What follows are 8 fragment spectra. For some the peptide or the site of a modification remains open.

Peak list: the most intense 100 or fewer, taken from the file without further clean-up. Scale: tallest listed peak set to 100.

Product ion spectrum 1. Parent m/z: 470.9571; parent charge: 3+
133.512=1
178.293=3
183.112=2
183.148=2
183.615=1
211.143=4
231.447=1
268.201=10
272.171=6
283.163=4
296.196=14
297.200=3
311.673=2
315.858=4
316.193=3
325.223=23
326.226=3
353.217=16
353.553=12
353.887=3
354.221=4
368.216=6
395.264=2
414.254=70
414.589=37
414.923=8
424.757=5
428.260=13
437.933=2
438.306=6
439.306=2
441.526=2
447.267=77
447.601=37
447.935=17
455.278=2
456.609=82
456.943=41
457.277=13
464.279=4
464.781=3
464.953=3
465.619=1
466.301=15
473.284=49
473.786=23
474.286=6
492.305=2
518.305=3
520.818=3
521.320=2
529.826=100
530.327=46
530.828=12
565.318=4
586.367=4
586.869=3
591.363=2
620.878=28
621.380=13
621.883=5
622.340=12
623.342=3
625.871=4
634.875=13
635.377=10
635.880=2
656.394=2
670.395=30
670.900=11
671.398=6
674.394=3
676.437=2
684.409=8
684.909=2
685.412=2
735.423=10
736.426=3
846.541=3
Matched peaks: 183.11 (internal-S[Dehydrated]I), 183.15 (internal-LP-CO), 211.14 (internal-LP), 272.17 (y2), 283.16 (y5 2+), 296.20 (internal-S[Dehydrated]IL), 297.20 (internal-S[Dehydrated]IL isotope), 311.67 (y6 2+), 325.22 (a4), 326.23 (a4 isotope), 353.22 (b4), 354.22 (b4 isotope), 368.22 (y7 2+), 395.26 (internal-VS[Dehydrated]IL), 414.25 (y12 3+), 414.59 (y12 3+ isotope), 414.92 (y12 3+ 2nd isotope), 424.76 (y8 2+), 428.26 (y4), 438.31 (a5), 439.31 (a5 isotope), 464.95 (precursor-H2O 3+), 466.30 (b5), 473.28 (y9 2+), 473.79 (y9 2+ isotope), 474.29 (y9 2+ 2nd isotope), 492.31 (b10 2+), 518.31 (internal-PLLGH), 520.82 (b11 2+), 521.32 (b11 2+ isotope), 529.83 (y10 2+), 530.33 (y10 2+ isotope), 530.83 (y10 2+ 2nd isotope), 565.32 (y5), 586.37 (y11 2+), 586.87 (y11 2+ isotope), 620.88 (y12 2+), 621.38 (y12 2+ isotope), 621.88 (y12 2+ 2nd isotope), 622.34 (y6), 623.34 (y6 isotope), 676.44 (b7), 735.42 (y7), 736.43 (y7 isotope), 846.54 (b9)
Potential peptides:
- AVS[Dehydrated]ILPLLGHGVPR [highly likely, 90%]
Mass error: -0.9 ppm

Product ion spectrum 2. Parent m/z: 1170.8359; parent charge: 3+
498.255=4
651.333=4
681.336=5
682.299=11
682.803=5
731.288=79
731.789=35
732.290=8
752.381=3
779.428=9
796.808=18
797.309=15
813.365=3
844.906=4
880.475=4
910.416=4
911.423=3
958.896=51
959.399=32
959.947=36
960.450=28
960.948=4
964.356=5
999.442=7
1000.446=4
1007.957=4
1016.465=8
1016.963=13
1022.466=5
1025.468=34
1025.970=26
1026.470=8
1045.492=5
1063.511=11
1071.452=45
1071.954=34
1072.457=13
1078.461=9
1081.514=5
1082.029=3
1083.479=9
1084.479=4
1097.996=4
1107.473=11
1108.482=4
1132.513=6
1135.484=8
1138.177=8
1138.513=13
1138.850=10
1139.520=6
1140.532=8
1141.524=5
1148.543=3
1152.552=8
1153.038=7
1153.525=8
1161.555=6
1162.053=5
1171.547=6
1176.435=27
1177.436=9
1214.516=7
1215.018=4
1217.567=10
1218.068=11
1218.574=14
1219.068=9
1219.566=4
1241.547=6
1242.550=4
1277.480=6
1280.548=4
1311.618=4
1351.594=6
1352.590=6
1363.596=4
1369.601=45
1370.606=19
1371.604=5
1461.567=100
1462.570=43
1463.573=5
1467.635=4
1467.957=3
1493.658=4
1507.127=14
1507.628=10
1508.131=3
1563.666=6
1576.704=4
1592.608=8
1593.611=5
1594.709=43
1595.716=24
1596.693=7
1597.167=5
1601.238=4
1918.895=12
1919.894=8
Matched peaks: 498.26 (b5), 681.34 (internal-PQPNLM), 682.30 (y13-H3PO4 2+), 682.80 (y13-H3PO4 2+ isotope), 731.29 (y13 2+), 731.79 (y13 2+ isotope), 732.29 (y13 2+ 2nd isotope), 796.81 (y14 2+), 797.31 (y14 2+ isotope), 958.90 (y17 2+), 959.40 (y17 2+ isotope), 964.36 (y8), 1022.47 (y19-H3PO4 2+), 1071.45 (y19 2+), 1071.95 (y19 2+ isotope), 1072.46 (y19 2+ 2nd isotope), 1078.46 (y10-H3PO4), 1083.48 (b11), 1084.48 (b11 isotope), 1135.48 (y21 2+), 1138.18 (precursor-H3PO4 3+), 1138.51 (precursor-H3PO4 3+ isotope), 1138.85 (precursor-H3PO4 3+ 2nd isotope), 1176.44 (y10), 1177.44 (y10 isotope), 1214.52 (y23 2+), 1215.02 (y23 2+ isotope), 1241.55 (b13), 1242.55 (b13 isotope), 1277.48 (y11), 1351.59 (b15-H2O), 1352.59 (b15-H2O isotope), 1363.60 (y13-H3PO4), 1369.60 (b15), 1370.61 (b15 isotope), 1371.60 (b15 2nd isotope), 1461.57 (y13), 1462.57 (y13 isotope), 1463.57 (y13 2nd isotope), 1507.13 (y29 2+), 1507.63 (y29 2+ isotope), 1508.13 (y29 2+ 2nd isotope), 1563.67 (y30 2+), 1576.70 (b17-H2O), 1592.61 (y14), 1593.61 (y14 isotope), 1594.71 (b17), 1595.72 (b17 isotope), 1918.90 (b20), 1919.89 (b20 isotope)
Potential peptides:
- TEPGIGPEGNMGTGAPQPNLMPSTPDSGMYS[Phospho]PSR [about even, 60%]
- TEPGIGPEGNMGTGAPQPNLMPSTPDS[Phospho]GMYSPSR [less likely, 15%]
The site of the modification is ambiguous.

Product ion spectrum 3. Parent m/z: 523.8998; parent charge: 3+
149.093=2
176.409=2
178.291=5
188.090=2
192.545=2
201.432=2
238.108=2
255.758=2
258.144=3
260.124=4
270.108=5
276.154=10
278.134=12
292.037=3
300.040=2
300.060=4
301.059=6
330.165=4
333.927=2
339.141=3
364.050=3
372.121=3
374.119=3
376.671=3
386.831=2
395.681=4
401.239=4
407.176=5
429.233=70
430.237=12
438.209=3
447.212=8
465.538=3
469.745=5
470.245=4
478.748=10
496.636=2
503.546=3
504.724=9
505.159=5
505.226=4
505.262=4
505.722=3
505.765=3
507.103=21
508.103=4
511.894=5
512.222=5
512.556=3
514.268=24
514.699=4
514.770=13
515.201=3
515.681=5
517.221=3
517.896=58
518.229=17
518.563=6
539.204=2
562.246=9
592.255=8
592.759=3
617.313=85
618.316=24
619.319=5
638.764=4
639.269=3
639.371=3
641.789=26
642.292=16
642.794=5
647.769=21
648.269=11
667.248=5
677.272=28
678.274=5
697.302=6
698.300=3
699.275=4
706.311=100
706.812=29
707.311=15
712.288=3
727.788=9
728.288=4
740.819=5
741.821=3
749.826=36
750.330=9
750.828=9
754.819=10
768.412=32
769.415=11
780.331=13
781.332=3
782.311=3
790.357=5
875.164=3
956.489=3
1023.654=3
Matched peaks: 258.14 (y2-H2O), 260.12 (a3), 270.11 (b3-H2O), 276.15 (y2), 339.14 (y6 2+), 395.68 (y7 2+), 517.90 (precursor-H2O 3+), 518.23 (precursor-H2O 3+ isotope), 518.56 (precursor-H2O 3+ 2nd isotope), 562.25 (y5), 592.26 (y10 2+), 592.76 (y10 2+ isotope), 641.79 (y11 2+), 642.29 (y11 2+ isotope), 642.79 (y11 2+ 2nd isotope), 667.25 (b6), 677.27 (y6), 678.27 (y6 isotope), 697.30 (y12-H2O 2+), 706.31 (y12 2+), 706.81 (y12 2+ isotope), 707.31 (y12 2+ 2nd isotope), 740.82 (y13-H2O 2+), 749.83 (y13 2+), 750.33 (y13 2+ isotope), 750.83 (y13 2+ 2nd isotope), 780.33 (b7), 781.33 (b7 isotope), 790.36 (y7)
Potential peptides:
- ASEVEEILDGNDEK with a sodium ion in place of a proton (+21.982 Da); the site is not settled [highly likely, 90%]

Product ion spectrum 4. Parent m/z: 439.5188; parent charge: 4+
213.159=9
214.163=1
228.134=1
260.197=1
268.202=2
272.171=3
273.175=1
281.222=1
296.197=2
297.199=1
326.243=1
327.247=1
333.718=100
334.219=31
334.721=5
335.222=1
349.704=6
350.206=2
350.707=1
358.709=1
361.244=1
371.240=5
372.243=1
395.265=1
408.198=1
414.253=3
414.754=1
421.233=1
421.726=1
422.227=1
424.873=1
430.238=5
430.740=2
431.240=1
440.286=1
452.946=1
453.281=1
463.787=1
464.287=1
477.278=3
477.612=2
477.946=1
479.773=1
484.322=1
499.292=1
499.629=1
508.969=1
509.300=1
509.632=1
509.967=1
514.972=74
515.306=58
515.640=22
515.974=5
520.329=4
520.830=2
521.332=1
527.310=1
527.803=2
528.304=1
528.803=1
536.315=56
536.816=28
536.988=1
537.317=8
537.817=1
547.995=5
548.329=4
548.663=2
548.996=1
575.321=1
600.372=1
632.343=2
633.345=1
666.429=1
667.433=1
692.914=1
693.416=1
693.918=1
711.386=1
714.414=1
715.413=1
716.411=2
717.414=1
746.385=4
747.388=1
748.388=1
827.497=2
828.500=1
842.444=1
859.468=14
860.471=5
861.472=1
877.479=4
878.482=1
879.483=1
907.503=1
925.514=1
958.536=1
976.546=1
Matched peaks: no ion series assigned
Potential peptides: unidentified

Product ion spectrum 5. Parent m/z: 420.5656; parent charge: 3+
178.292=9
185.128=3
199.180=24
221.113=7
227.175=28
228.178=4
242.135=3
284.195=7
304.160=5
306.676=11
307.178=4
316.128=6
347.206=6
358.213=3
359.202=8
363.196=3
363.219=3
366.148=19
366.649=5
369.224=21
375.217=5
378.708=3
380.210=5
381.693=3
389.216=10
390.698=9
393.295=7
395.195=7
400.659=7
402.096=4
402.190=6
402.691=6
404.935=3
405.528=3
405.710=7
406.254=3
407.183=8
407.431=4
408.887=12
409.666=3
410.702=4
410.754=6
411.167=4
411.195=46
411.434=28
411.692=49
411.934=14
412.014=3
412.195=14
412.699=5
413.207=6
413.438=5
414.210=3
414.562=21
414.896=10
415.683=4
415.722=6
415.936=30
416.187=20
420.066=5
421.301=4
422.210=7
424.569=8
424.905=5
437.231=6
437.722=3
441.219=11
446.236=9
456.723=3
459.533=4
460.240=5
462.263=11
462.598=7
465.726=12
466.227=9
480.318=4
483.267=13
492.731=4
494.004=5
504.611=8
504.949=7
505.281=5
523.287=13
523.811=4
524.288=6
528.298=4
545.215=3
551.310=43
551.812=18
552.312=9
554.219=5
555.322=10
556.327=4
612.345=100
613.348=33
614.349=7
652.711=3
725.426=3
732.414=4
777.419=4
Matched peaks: no ion series assigned
Potential peptides: unknown

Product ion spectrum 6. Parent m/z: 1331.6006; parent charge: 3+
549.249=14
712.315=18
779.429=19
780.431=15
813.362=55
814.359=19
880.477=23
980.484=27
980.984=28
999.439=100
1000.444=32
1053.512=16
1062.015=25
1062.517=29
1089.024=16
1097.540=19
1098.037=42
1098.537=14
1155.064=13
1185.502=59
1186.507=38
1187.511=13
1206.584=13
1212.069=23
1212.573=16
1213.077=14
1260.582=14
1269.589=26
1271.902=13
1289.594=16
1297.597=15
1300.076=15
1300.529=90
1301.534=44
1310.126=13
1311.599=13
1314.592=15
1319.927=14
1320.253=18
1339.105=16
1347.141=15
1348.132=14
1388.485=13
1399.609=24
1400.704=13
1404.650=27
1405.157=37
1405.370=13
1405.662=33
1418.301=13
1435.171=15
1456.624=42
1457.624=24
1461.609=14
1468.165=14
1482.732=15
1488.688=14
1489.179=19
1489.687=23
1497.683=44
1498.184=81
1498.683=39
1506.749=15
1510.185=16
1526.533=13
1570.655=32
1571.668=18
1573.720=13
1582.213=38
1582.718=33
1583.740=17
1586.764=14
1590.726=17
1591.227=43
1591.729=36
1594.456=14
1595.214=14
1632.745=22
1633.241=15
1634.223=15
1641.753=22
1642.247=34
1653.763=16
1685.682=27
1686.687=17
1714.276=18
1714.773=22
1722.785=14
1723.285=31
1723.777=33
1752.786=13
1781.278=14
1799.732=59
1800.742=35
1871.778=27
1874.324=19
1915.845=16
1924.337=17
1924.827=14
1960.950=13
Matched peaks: 549.25 (y5), 712.32 (y6), 813.36 (y7), 814.36 (y7 isotope), 980.48 (b19 2+), 980.98 (b19 2+ isotope), 999.44 (y8), 1000.44 (y8 isotope), 1053.51 (b20-NH3 2+), 1062.02 (b20 2+), 1062.52 (b20 2+ isotope), 1089.02 (b21-NH3 2+), 1097.54 (b21 2+), 1098.04 (b21 2+ isotope), 1098.54 (b21 2+ 2nd isotope), 1185.50 (y10), 1186.51 (y10 isotope), 1187.51 (y10 2nd isotope), 1212.07 (b23 2+), 1212.57 (b23 2+ isotope), 1213.08 (b23 2+ 2nd isotope), 1260.58 (b24-NH3 2+), 1297.60 (b25 2+), 1300.53 (y11), 1301.53 (y11 isotope), 1347.14 (b26 2+), 1399.61 (y12), 1404.65 (b27 2+), 1405.16 (b27 2+ isotope), 1405.66 (b27 2+ 2nd isotope), 1456.62 (y13), 1457.62 (y13 isotope), 1488.69 (b29-H2O 2+), 1489.18 (b29-H2O 2+ isotope), 1489.69 (b29-H2O 2+ 2nd isotope), 1497.68 (b29 2+), 1498.18 (b29 2+ isotope), 1498.68 (b29 2+ 2nd isotope), 1510.19 (y27-NH3 2+), 1570.66 (y14), 1571.67 (y14 isotope), 1582.21 (b30-NH3 2+), 1582.72 (b30-NH3 2+ isotope), 1590.73 (b30 2+), 1591.23 (b30 2+ isotope), 1591.73 (b30 2+ 2nd isotope), 1632.75 (b31-NH3 2+), 1633.24 (b31-NH3 2+ isotope), 1685.68 (y15), 1686.69 (y15 isotope), 1714.28 (b32-NH3 2+), 1714.77 (b32-NH3 2+ isotope), 1722.79 (b32 2+), 1723.29 (b32 2+ isotope), 1723.78 (b32 2+ 2nd isotope), 1799.73 (y16), 1800.74 (y16 isotope)
Potential peptides:
- GETTTEAVD[Dehydrated]AATAEKVFKQYANDNGVDGEWTYDDATK [less likely, 10%]
- GETTTEAVDAATAE[Dehydrated]KVFKQYANDNGVDGEWTYDDATK [less likely, 10%]
- GETTTEAVDAAT[Dehydrated]AEKVFKQYANDNGVDGEWTYDDATK [less likely, 5%]
The site of the modification is ambiguous.

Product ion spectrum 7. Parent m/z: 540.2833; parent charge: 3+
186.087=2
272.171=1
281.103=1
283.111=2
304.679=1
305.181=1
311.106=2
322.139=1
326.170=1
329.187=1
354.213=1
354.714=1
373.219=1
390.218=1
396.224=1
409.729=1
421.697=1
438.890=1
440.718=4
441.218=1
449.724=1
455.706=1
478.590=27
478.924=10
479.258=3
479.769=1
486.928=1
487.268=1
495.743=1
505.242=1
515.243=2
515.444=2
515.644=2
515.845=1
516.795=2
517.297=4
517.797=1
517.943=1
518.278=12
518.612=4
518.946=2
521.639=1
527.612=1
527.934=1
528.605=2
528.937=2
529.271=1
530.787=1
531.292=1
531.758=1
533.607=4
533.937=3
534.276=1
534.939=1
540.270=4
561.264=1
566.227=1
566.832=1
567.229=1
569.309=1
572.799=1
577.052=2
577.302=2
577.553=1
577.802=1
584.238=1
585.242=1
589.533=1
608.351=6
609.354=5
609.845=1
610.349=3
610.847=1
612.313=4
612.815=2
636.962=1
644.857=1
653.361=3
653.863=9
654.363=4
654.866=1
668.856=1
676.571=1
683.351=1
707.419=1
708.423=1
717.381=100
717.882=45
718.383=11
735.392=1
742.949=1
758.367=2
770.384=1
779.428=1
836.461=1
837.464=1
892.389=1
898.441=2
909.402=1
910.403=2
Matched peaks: 283.11 (a2), 304.68 (y5 2+), 305.18 (y5 2+ isotope), 311.11 (b2), 354.21 (y6 2+), 354.71 (y6 2+ isotope), 409.73 (y7-H2O 2+), 516.80 (y9 2+), 517.30 (y9 2+ isotope), 517.80 (y9 2+ 2nd isotope), 517.94 (precursor-CH4SO 3+), 518.28 (precursor-CH4SO 3+ isotope), 518.61 (precursor-CH4SO 3+ 2nd isotope), 518.95 (precursor-CH4SO 3+ 3rd isotope), 566.23 (b5-H2O), 567.23 (b5-H2O isotope), 584.24 (b5), 585.24 (b5 isotope), 608.35 (y5), 609.35 (y5 isotope), 609.85 (y11 2+), 610.35 (y11 2+ isotope), 610.85 (y11 2+ 2nd isotope), 653.36 (y12 2+), 653.86 (y12 2+ isotope), 654.36 (y12 2+ 2nd isotope), 654.87 (y12 2+ 3rd isotope), 707.42 (y6), 708.42 (y6 isotope), 836.46 (y7), 837.46 (y7 isotope), 909.40 (b8), 910.40 (b8 isotope)
Potential peptides:
- M[Oxidation]YSSVPVEVPLNHK isolated at M+3 [about even, 45%]

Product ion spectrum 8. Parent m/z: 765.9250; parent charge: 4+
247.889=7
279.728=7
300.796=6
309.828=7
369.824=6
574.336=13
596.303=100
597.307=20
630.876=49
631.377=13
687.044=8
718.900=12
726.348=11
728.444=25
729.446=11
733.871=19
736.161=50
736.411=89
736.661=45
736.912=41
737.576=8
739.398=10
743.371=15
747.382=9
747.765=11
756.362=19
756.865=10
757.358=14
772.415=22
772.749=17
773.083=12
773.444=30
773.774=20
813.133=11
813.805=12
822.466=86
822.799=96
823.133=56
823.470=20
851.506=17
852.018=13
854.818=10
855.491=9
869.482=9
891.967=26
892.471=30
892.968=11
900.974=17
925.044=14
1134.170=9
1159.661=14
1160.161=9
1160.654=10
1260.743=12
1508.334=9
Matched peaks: 574.34 (b12 2+), 596.30 (y6), 597.31 (y6 isotope), 630.88 (b13 2+), 631.38 (b13 2+ isotope), 726.35 (y7-NH3), 728.44 (b7), 729.45 (b7 isotope), 743.37 (y7), 773.44 (b23 3+), 773.77 (b23 3+ isotope), 822.47 (b24 3+), 822.80 (b24 3+ isotope), 823.13 (b24 3+ 2nd isotope), 823.47 (b24 3+ 3rd isotope), 854.82 (b25 3+), 891.97 (y17-H2O 2+), 892.47 (y17-H2O 2+ isotope), 892.97 (y17-H2O 2+ 2nd isotope), 900.97 (y17 2+), 1159.66 (b23 2+), 1160.16 (b23 2+ isotope), 1160.65 (b23 2+ 2nd isotope), 1260.74 (b13)
Potential peptides:
- LPPHLAVPPPGAIPPALHLNPAFFPPPNAT [about even, 60%]

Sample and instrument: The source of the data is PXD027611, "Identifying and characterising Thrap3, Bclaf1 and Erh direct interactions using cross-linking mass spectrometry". The sample is from Mus musculus. Sample conditions: strain: mouse embryonic stem cells; material: nuclear extract; treatment: DSSO cross-linking; extract: anti-ARID1A immunoprecipitation, high-pH reversed-phase fractionated. Proteolysis was carried out with trypsin. Instrument used: Orbitrap Fusion Lumos. Fragmentation used: CID.